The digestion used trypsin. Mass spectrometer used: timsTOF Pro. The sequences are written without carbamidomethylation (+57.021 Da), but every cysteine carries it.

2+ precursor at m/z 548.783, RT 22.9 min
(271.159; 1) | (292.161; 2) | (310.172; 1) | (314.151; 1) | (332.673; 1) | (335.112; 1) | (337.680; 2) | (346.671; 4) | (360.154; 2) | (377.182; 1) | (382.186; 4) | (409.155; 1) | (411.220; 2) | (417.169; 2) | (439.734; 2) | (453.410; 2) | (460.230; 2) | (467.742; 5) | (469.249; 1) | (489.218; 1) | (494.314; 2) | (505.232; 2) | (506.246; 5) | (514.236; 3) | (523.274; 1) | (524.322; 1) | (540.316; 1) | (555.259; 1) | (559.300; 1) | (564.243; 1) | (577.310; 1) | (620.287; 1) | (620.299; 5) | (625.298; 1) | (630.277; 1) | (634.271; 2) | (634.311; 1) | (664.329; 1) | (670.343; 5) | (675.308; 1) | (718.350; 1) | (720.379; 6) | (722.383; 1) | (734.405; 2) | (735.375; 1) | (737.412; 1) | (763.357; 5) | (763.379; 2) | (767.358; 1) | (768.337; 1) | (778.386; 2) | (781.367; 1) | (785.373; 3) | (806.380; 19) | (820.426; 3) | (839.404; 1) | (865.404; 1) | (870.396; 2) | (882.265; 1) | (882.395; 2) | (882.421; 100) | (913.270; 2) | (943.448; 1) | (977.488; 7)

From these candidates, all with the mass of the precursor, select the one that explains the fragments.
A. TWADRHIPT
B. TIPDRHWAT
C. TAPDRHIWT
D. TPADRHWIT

Best fit: B
The b and y ions that match come to 2 for A, 8 for B, 1 for C and 1 for D.

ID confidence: 0.99
Fragment ions: 882.421 = y7, 977.488 = b8, 720.379 = b6, 670.343 = y5, 506.246 = internal PDRH, 514.236 = y4, 785.373 = y6, 292.161 = b5 2+, 767.358 = y6-H2O, 377.182 = y3, 865.404 = y7-NH3, 768.337 = y6-NH3